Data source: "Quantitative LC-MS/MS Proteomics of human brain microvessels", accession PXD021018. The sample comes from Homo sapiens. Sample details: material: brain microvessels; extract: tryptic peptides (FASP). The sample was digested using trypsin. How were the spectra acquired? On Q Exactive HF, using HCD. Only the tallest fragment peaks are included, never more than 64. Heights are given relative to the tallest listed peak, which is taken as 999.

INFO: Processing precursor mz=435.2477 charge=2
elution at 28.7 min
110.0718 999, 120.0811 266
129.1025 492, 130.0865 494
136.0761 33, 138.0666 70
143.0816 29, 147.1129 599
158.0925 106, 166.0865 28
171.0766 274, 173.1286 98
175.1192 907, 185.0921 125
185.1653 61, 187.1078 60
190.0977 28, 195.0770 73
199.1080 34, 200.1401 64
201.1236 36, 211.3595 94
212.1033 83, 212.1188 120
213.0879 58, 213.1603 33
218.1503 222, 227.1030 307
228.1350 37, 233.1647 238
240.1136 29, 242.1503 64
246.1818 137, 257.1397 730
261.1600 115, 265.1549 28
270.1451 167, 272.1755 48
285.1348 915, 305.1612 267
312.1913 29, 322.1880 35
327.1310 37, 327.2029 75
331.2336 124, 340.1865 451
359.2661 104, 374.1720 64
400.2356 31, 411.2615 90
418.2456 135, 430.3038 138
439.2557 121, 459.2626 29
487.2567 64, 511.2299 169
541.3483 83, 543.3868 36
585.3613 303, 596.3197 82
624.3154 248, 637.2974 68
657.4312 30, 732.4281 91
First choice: HFPELVK
Assignment confidence: 0.95
PTMs: none
Chemical formula: C42H64N10O10
Protein's organism: Homo sapiens
Precursor neutral mass: 868.481 Da
Specificity: one end was not made by the enzyme
Order taken from the database: P3-E4
What each peak is:
  110.0718 immonium H
  120.0811 immonium F
  129.1025 y1-H2O+
  130.0865 y1-NH3+
  147.1129 y1+
  185.1653 int(LV-CO)
  199.1080 int(PE-CO)
  213.1603 int(LV)
  227.1030 int(PE)
  246.1818 y2+
  257.1397 a2+
  285.1348 b2+
  340.1865 int(PEL)
  359.2661 y3+
  374.1720 int(FPE)
  439.2557 int(PELV)
  487.2567 int(FPEL)
  511.2299 b4+
  585.3613 y5+
  596.3197 a5+
  624.3154 b5+
  732.4281 y6+